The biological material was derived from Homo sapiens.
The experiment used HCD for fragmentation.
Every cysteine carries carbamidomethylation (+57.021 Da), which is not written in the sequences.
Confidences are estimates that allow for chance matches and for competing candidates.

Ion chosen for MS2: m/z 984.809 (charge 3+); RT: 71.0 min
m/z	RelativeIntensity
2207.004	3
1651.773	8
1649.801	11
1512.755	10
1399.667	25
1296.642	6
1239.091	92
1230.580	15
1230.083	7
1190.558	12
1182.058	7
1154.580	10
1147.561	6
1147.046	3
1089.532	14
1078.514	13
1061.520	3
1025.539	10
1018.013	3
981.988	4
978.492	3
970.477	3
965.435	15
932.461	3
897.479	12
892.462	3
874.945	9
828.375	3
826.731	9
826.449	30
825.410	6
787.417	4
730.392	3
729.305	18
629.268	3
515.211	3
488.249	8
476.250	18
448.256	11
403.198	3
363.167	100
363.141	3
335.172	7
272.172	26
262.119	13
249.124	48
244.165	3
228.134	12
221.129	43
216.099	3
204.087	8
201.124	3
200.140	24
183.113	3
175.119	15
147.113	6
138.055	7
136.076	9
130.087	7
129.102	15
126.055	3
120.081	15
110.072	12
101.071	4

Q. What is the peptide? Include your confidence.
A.
  TFNLPSDGSAVDVHINMEQAPIQSEPR [0.99]

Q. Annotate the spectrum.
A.
b3 363.167
y23(2+) 1239.091
b2 249.124
a2 221.129
y7 826.449
y2 272.172
y12 1399.667
int(NL-CO) 200.140
b4 476.250
imm(F) 120.081
y23-NH3(2+) 1230.580
y1 175.119
b11 1089.532
int(FN) 262.119
imm(H) 110.072
y22(2+) 1190.558
y8 897.479
int(NL) 228.134
a4 448.256
y14 1649.801
y9 1025.539
y13 1512.755
y10 1154.580
y15(2+) 874.945
y4 488.249
a3 335.172
y23-H2O(2+) 1230.083
y22-NH3(2+) 1182.058
y14(2+) 825.410
y17(2+) 981.988
imm(Q) 101.071
int(PSDGSA) 515.211
int(QS) 216.099
y21(2+) 1147.046
y16(2+) 932.461
b21-NH3 2207.004

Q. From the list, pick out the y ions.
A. y1, y2, y4, y7, y8, y9, y10, y12, y13, y14, y15, y16, y17, y21, y22 and y23.

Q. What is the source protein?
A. Large proline-rich protein BAG6 (BAG6, P46379), residues 137 to 163.

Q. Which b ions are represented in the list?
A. b2, b3, b4 and b11.

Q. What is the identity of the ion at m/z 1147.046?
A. m/z 1147.046 is identified as y21(2+), representing the last 21 residues (DGSAVDVHINMEQAPIQSEPR), charge 2+.